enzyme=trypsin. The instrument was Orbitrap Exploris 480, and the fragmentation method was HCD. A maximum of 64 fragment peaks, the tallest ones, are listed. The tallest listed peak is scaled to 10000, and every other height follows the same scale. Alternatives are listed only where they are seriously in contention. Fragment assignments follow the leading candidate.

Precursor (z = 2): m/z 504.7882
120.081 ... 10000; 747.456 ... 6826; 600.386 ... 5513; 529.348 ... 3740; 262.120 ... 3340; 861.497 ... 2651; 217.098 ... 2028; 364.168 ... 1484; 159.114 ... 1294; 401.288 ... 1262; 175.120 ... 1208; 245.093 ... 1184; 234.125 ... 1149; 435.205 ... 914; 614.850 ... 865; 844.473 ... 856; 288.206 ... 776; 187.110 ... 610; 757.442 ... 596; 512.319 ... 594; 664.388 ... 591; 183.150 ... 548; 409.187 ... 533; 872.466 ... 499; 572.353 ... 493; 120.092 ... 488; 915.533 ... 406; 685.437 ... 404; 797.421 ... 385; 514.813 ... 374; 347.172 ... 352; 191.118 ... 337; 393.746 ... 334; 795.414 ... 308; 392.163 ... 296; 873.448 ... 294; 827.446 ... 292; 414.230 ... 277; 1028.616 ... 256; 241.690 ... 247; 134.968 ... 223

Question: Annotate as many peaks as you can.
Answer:
immonium F: 120.081
y1: 175.120
a2: 234.125
b2-NH3: 245.093
b2: 262.120
y2: 288.206
internal-FAQ: 347.172
b3-NH3: 392.163
y3: 401.288
b3: 409.187
y4-NH3: 512.319
y4: 529.348
y5: 600.386
y6: 747.456
y7-NH3: 844.473
y7: 861.497

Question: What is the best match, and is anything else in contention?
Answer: FNFAQLLR
Confidence in the match: 0.99